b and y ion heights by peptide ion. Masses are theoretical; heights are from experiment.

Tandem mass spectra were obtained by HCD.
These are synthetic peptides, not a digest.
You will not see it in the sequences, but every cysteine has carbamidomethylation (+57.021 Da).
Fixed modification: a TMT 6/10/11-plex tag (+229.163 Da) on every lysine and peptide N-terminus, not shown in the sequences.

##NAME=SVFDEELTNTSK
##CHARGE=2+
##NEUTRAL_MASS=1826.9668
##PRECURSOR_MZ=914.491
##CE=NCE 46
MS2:
317.202	999 b1
376.276	210 y1
416.271	410 b2
463.308	180 y2
563.339	150 b3
564.355	110 y3
678.366	779 b4
807.409	280 b5
892.530	20 y6
936.451	230 b6
1049.535	30 b7
1150.615	10 y8

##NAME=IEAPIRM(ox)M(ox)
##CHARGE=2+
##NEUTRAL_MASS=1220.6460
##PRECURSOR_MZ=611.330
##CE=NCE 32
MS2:
166.053	146 y1
313.089	146 y2
343.254	463 b1
455.290	999 b6 2+
472.297	609 b2
528.807	268 b7 2+
543.334	901 b3
640.387	97 b4
679.327	73 y5
750.364	73 y6
753.471	366 b5
879.406	97 y7
909.572	24 b6

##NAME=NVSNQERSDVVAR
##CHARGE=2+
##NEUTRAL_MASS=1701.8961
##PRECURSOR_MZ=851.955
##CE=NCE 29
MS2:
175.119	509 y1
246.156	60 y2
344.213	120 b1
345.224	80 y3
443.282	70 b2
444.293	999 y4
530.314	50 b3
587.302	50 y10 2+
630.312	100 b9 2+
630.818	110 y11 2+
644.357	50 b4
646.352	100 y6
679.847	40 b10 2+
680.352	40 y12 2+
729.381	90 b11 2+
764.899	220 b12 2+
772.415	90 b5
802.453	160 y7
901.458	160 b6
1259.618	869 b9
1260.629	360 y11
1359.698	40 y12
1457.755	70 b11
1528.792	300 b12

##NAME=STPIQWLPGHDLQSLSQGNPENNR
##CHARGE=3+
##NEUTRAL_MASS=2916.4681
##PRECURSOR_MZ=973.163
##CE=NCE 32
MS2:
175.119	103 y1
289.162	34 y2
317.202	69 b1
403.205	103 y3
418.250	241 b2
628.387	310 b4
629.300	379 y5
673.875	69 b10 2+
731.388	241 b11 2+
743.343	69 y6
756.445	999 b5
787.930	138 b12 2+
800.365	241 y7
851.959	138 b13 2+
854.904	103 y15 2+
895.475	69 b14 2+
928.423	103 y8
931.941	448 y17 2+
942.525	689 b6
988.483	69 y18 2+
1015.455	379 y9
1055.609	896 b7
1128.539	172 y10
1145.095	69 b19 2+
1209.683	69 b9
1215.571	310 y11
1343.630	207 y12
1456.714	138 y13
1571.741	138 y14
1862.874	103 y17

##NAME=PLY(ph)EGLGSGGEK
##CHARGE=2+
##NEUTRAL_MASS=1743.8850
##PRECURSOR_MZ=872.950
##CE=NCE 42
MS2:
327.223	110 b1
376.276	969 y1
440.307	999 b2
505.318	170 y2
562.340	240 y3
619.361	360 y4
683.337	430 b3
706.393	250 y5
763.415	509 y6
812.379	260 b4
869.401	270 b5
876.499	130 y7
933.520	390 y8
982.485	130 b6
1039.506	60 b7
1062.563	150 y9
1305.593	20 y10
1369.624	40 b11

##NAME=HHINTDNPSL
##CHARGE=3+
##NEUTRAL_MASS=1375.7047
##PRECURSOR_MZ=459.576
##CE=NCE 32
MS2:
110.071	60 Imm-H
132.102	120 y1
219.134	10 y2
252.648	70 b2 2+
309.190	70 b3 2+
316.187	60 y3
366.211	180 b4 2+
367.229	150 b1
416.735	80 b5 2+
474.248	589 b6 2+
504.288	210 b2
531.270	999 b7 2+
579.796	20 b8 2+
617.372	130 b3
731.415	30 b4
947.490	30 b6
1061.533	20 b7

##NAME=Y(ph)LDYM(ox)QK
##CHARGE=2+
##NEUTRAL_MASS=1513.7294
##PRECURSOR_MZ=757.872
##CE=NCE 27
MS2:
376.276	240 y1
473.200	220 b1
504.334	180 y2
586.284	80 b2
651.370	70 y3
701.311	999 b3
814.433	500 y4
864.374	100 b4
929.460	60 y5
1011.410	50 b5
1042.544	60 y6

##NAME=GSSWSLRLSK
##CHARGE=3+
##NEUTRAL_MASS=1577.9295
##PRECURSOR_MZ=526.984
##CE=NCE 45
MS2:
287.192	190 b1
366.750	60 y4 2+
374.224	330 b2
376.276	619 y1
423.292	40 y5 2+
461.256	889 b3
463.308	999 y2
466.808	50 y6 2+
502.280	190 b7 2+
559.848	40 y7 2+
576.392	729 y3
602.338	90 b9 2+
603.364	80 y8 2+
646.880	40 y9 2+
647.335	579 b4
734.367	769 b5
847.451	180 b6
1003.552	30 b7

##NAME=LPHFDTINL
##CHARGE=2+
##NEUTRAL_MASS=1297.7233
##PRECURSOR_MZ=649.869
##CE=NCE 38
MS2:
132.102	20 y1
246.145	60 y2
343.254	240 b1
362.721	120 b4 2+
420.234	999 b5 2+
440.307	110 b2
470.758	310 b6 2+
527.300	20 b7 2+
577.366	330 b3
724.434	30 b4
839.461	50 b5
940.509	30 b6

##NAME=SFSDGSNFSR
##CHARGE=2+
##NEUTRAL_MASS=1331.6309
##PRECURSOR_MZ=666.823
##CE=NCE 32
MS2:
175.119	50 y1
317.202	30 b1
464.271	20 b2
551.303	10 b3
666.330	220 b4
667.316	999 y6
723.351	20 b5
782.343	10 y7
810.383	20 b6
869.375	20 y8
924.426	60 b7
1016.443	30 y9
1071.495	20 b8
1158.526	20 b9